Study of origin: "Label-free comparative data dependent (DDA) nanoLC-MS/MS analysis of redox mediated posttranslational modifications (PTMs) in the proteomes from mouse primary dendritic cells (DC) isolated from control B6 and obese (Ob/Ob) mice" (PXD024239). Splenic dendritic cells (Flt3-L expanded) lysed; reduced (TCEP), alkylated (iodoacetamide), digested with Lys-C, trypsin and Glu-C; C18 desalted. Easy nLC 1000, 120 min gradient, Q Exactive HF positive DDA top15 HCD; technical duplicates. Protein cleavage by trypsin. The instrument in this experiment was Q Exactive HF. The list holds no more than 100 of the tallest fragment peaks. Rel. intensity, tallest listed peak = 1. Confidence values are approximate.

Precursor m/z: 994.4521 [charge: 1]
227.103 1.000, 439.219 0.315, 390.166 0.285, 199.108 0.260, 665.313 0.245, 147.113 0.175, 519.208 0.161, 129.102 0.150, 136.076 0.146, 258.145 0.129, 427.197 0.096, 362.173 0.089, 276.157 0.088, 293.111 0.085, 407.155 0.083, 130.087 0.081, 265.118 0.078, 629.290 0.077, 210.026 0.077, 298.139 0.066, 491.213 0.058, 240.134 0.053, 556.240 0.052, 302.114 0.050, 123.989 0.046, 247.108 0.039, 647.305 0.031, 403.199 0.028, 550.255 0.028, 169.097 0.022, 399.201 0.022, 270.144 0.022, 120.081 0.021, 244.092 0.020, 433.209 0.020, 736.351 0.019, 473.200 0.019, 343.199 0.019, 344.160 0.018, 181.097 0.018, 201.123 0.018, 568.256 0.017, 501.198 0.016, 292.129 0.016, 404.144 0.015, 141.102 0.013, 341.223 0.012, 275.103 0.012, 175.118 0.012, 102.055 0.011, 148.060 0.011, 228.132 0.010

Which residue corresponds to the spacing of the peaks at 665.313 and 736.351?
Between the peaks lies a gap of 71.038, matching alanine (A), for which the residue mass is 71.037.

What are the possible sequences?
#1 [-17.0265]-QFAPEYEK [confident]

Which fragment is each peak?
y(1) at 147.113, y(2) at 276.157, y(3) at 439.219, y(4) at 568.256, y(5) at 665.313, y(6) at 736.351, b(4) at 427.197, b(5) at 556.240, y(1)-H2O at 129.102, y(2)-H2O at 258.145, y(4)-H2O at 550.255, y(5)-H2O at 647.305, a(4) at 399.201, int. APE at 298.139, int. PEY at 390.166, int. PEYE at 519.208, Imm-E at 102.055, Imm-F at 120.081, Imm-Y at 136.076

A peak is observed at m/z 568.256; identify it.
Peak m/z 568.256 -> y(4): the last 4 residues (EYEK), charge 1+.

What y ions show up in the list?
y1, y2, y3, y4, y5 and y6.

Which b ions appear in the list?
b4 and b5.

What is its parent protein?
Protein disulfide-isomerase A4 (Pdia4, P08003), residues 89 to 96.